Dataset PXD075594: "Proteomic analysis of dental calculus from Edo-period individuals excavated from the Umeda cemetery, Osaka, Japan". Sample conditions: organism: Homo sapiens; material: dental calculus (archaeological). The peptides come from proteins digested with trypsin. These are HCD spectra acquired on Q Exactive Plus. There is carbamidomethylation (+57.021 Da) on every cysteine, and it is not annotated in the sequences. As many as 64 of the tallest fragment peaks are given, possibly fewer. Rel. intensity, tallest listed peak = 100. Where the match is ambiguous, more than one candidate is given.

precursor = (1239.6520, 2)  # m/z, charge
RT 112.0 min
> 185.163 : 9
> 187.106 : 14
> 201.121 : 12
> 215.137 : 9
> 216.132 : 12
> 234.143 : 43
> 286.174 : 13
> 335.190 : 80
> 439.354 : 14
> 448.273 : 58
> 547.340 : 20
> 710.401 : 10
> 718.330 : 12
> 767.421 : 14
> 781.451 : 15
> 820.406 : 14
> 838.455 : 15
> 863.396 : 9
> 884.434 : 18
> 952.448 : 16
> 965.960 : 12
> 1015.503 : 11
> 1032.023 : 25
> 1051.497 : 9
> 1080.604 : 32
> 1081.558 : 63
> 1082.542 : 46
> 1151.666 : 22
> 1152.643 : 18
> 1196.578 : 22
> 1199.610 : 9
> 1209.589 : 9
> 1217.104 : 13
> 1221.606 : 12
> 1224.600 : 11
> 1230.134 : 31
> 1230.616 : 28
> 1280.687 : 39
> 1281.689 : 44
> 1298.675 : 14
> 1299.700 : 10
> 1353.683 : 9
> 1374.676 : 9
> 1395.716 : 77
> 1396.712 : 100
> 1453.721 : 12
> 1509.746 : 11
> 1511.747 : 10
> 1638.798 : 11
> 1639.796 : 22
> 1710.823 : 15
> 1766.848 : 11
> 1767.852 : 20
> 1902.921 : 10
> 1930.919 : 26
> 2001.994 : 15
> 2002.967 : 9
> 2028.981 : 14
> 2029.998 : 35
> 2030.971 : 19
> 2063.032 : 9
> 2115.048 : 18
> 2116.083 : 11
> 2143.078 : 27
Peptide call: SVVEPLRWIAEN(+0.98)GGEAGYVITSK with an M+2 precursor
P(correct): 90%
Modifications: deamidation on N12
Calculated mass: 2475.2646 Da
Explained intensity: 53%
Observed mass: 2477.289 Da (M+2 peak)
Peak assignments: 187.106 (b2); 215.137 (internal IT); 216.132 (y2-H2O); 234.143 (y2); 286.174 (b3); 335.190 (y3); 448.273 (y4); 547.340 (y5); 710.401 (y6); 767.421 (y7); 781.451 (b7); 838.455 (y8); 1080.604 (b9); 1196.578 (y12); 1280.687 (b11); 1281.689 (b11 iso1); 1395.716 (b12); 1396.712 (b12 iso1); 1509.746 (b14); 1638.798 (b15); 1639.796 (b15 iso1); 1766.848 (b17); 1767.852 (b17 iso1); 2028.981 (b19); 2029.998 (b19 iso1)